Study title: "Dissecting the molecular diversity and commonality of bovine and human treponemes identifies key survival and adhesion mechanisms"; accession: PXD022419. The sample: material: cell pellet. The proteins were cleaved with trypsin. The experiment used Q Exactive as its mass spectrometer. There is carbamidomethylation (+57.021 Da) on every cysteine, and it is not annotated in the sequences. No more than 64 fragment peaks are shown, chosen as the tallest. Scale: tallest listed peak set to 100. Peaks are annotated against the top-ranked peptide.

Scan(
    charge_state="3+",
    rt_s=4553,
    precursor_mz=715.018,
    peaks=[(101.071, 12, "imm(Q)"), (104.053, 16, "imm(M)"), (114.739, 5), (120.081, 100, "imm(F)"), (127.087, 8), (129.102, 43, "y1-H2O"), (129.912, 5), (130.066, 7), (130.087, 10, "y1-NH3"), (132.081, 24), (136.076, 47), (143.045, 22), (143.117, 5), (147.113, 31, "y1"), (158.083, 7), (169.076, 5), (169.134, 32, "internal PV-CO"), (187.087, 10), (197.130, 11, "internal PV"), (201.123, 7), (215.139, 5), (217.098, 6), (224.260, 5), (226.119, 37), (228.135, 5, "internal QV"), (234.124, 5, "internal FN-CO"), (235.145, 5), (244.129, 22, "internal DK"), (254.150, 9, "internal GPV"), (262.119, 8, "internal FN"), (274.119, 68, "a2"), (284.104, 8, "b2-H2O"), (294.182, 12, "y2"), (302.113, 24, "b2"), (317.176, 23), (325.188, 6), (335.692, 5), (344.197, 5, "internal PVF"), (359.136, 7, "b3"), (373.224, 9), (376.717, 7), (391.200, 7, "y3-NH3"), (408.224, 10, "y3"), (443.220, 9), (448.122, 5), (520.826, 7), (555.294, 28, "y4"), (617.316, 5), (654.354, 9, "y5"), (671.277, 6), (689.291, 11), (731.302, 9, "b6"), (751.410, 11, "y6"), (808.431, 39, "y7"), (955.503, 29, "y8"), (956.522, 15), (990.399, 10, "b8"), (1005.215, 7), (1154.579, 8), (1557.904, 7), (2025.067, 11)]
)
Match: DWGEDKMQVVFGPVFNFK [0.99]
Calculated mass: 2142.0244 Da; Backbone bonds with an ion: 12 of 17; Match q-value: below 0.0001; From protein: Uncharacterized protein (FUT82_14265, A0A0B7GWS4); Residues: 248-265; Observed mass: 2142.032 Da; Order not shown by the fragments: D1-W2, E4-K6, M7-Q8